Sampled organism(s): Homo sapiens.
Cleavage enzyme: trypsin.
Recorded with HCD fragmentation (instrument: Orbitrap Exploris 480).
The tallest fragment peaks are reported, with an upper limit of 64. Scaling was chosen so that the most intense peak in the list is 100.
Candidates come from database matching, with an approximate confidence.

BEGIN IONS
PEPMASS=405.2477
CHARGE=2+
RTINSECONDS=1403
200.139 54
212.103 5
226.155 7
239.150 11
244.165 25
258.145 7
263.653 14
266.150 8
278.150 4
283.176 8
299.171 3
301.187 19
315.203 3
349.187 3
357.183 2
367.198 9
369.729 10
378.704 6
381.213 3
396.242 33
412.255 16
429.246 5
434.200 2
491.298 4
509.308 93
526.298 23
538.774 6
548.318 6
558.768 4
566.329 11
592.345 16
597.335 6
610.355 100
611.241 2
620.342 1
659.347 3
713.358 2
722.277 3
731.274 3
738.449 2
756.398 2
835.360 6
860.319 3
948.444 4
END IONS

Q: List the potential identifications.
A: AKTPPAPK (prob. 0.99)

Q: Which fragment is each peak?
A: 244.165 [y2], 315.203 [y3], 412.255 [y4], 509.308 [y5], 610.355 [y6], 738.449 [y7], 369.729 [y7^2+], 200.139 [b2], 301.187 [b3], 566.329 [b6], 226.155 [y2-H2O], 592.345 [y6-H2O], 283.176 [b3-H2O], 381.213 [b4-NH3], 548.318 [b6-H2O], 396.242 [p-H2O^2+], 266.150 [int PPA], 367.198 [int TPPA]

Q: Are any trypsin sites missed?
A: 1: after K2.

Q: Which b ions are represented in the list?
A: b2, b3 and b6.

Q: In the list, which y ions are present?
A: y2, y3, y4, y5, y6 and y7.